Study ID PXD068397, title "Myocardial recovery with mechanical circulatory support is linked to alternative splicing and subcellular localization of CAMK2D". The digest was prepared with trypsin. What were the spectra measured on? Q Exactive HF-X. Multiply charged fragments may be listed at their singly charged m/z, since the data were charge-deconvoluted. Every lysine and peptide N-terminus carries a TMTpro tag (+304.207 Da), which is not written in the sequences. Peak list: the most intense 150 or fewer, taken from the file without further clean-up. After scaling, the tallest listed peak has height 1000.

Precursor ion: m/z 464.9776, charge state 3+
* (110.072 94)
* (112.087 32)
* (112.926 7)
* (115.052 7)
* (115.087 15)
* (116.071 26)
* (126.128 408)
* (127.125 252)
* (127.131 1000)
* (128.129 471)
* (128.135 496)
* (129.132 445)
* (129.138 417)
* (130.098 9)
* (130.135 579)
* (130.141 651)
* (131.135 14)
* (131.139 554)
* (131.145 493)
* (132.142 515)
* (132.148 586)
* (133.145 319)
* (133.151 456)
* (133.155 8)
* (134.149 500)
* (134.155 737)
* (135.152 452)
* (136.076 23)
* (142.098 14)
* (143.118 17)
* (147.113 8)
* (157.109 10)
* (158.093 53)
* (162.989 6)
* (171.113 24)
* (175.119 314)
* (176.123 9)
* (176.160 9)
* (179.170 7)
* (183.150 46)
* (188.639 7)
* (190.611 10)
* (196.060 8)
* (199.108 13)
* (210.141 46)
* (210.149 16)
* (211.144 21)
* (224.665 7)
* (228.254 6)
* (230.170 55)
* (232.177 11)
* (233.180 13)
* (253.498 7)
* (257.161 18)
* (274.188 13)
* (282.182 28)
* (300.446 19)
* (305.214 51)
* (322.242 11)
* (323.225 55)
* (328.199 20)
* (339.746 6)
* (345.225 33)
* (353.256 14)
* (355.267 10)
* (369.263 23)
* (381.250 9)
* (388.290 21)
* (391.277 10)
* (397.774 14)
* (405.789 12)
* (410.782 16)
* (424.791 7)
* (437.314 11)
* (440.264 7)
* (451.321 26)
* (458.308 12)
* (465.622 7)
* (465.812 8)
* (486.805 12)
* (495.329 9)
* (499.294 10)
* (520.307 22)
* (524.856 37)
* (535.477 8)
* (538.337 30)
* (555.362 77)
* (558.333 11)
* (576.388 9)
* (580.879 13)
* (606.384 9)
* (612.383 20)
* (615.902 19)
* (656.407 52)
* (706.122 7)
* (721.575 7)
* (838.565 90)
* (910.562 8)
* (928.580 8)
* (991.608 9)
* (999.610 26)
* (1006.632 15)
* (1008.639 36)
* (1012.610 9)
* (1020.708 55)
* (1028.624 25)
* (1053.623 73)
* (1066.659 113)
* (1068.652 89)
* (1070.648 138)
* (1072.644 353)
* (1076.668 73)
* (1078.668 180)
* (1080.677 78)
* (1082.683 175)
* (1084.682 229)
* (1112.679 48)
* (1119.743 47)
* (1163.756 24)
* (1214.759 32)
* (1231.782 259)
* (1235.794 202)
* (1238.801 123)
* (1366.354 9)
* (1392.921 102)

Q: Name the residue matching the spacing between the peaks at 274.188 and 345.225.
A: The match is alanine (A): gap 71.037, residue mass 71.037.

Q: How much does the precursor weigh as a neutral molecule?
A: 1391.911 Da, the result of (m/z minus 1.00728) times 3.

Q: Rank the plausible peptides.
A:
#1 KTPIAVR	0.99

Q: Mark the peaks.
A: {"112.09": "R-NH3 immonium", "126.13": "reporter", "127.13": "reporter", "127.13": "reporter", "128.13": "reporter", "128.14": "reporter", "129.13": "reporter", "129.14": "reporter", "130.14": "reporter", "130.14": "reporter", "131.14": "reporter", "131.14": "reporter", "131.15": "reporter", "132.14": "reporter", "132.15": "reporter", "133.15": "reporter", "133.15": "reporter", "133.16": "reporter", "134.15": "reporter", "134.16": "reporter", "135.15": "reporter", "157.11": "y1-H2O", "158.09": "y1-NH3", "175.12": "y1", "176.12": "y1 iso1", "257.16": "y2-NH3", "274.19": "y2", "305.21": "cleaved tag", "328.20": "y3-NH3", "345.23": "y3", "369.26": "b1 2+", "410.78": "b2-H2O 2+", "458.31": "y4", "524.86": "b4 2+", "538.34": "y5-NH3", "555.36": "y5", "656.41": "y6", "838.57": "b2", "1119.74": "b5", "1392.92": "p"}

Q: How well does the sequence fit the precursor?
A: Referenced to the computed m/z of 464.9776, the error is 0.0 ppm.

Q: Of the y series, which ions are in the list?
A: y1, y2, y3, y4, y5 and y6.

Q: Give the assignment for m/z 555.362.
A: The ion y5 accounts for m/z 555.362: the last 5 residues (PIAVR), charge 1+.